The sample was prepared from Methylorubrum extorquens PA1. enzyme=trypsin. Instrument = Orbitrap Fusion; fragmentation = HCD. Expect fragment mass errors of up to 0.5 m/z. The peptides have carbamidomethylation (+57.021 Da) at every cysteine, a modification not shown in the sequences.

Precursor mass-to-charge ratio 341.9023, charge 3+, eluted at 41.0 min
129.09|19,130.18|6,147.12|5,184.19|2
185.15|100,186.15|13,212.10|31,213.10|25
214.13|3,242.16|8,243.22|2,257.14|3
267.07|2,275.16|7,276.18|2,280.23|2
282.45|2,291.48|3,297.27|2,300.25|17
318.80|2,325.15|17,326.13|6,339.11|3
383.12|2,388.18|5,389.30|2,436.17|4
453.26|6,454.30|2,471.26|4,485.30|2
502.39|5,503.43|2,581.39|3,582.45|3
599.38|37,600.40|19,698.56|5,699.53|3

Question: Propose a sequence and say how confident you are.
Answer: LVIVPNLKK
Assignment confidence: almost certain

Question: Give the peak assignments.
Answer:
129.09: y1-H2O
147.12: y1
185.15: a2
257.14: y2-H2O
275.16: y2
300.25: y5++
318.80: b6++
388.18: y3
389.30: y3 13C
502.39: y4
503.43: y4 13C
599.38: y5
600.40: y5 13C
698.56: y6